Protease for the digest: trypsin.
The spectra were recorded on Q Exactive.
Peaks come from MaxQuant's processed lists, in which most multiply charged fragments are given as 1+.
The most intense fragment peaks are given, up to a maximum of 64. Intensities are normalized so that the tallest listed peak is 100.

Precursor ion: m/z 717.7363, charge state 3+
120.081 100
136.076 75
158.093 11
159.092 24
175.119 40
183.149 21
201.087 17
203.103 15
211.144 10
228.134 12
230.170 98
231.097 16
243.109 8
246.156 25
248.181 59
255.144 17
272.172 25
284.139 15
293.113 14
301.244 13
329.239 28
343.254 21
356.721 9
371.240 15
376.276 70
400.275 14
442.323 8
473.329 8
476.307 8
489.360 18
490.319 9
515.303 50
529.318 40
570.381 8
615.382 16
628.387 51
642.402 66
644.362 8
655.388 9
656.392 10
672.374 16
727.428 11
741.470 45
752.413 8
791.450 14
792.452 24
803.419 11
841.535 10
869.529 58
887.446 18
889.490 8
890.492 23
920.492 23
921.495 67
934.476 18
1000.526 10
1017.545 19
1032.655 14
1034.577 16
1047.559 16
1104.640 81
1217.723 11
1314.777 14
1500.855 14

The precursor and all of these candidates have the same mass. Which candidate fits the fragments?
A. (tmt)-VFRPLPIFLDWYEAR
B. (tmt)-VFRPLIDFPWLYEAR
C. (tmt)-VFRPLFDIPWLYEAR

Result: C, (tmt)-VFRPLFDIPWLYEAR. Matched b and y ion counts: 4 for A, 8 for B and 10 for C.

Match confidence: almost certain, 99%
Fragment matches:
ion	m/z
y1	175.12
y2	246.16
y7	934.48
y8	1047.56
b1	329.24
b2	476.31
b7	1104.64
b8	1217.72
b9	1314.78
b10	1500.86
y1-NH3	158.09
b3-NH3	615.38
b4-NH3 2+	356.72
a1	301.24
imm F	120.08
imm Y	136.08
imm W	159.09
whole tag	230.17